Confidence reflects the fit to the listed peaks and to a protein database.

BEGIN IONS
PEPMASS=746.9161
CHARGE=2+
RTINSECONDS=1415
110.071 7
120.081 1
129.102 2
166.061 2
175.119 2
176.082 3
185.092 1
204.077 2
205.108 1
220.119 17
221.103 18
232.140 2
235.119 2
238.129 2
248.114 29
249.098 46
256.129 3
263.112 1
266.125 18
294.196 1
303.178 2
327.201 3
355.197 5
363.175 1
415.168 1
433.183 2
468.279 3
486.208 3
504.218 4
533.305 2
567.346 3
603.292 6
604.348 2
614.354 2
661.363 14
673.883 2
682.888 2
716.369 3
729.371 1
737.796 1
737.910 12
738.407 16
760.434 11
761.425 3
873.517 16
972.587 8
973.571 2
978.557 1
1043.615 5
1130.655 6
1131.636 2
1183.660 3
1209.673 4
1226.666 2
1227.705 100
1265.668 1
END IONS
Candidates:
- QHPSAVLVGATTVGR - 99%
PTMs: none | Molecular formula: C64H109N21O20 | Calculated monoisotopic mass: 1491.8158 Da | Backbone bonds with an ion: 12 of 14 | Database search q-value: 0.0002 | Source protein: Electron transfer flavoprotein FAD-binding domain protein (etfA, B0MCR0) | Location: 157-171 | Order taken from the database: T11-V13
Assigned peaks: 110.071 (H immonium), 175.119 (y1), 185.092 (PS internal), 232.140 (y2), 235.119 (HP internal), 238.129 (a2), 248.114 (b2-H2O), 249.098 (b2-NH3), 256.129 (PSA internal), 266.125 (b2), 355.197 (PSAV internal), 363.175 (b3), 433.183 (b4-NH3), 468.279 (PSAVL internal), 504.218 (b5-NH3), 533.305 (y5), 567.346 (PSAVLV internal), 603.292 (b6-NH3), 604.348 (y6), 614.354 (y13++), 661.363 (y7), 673.883 (y14-H2O++), 682.888 (y14++), 716.369 (b7-NH3), 737.910 (precursor-H2O++), 738.407 (precursor-NH3++), 760.434 (y8), 873.517 (y9), 972.587 (y10), 1043.615 (y11), 1130.655 (y12), 1227.705 (y13)

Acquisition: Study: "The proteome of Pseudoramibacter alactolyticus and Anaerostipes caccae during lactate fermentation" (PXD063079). The study's record names Anaerostipes caccae and Pseudoramibacter alactolyticus. Experimental condition: material: cells; time: mid-exponential phase. Proteins were proteolysed with trypsin. Instrument: Q Exactive; fragmentation: HCD.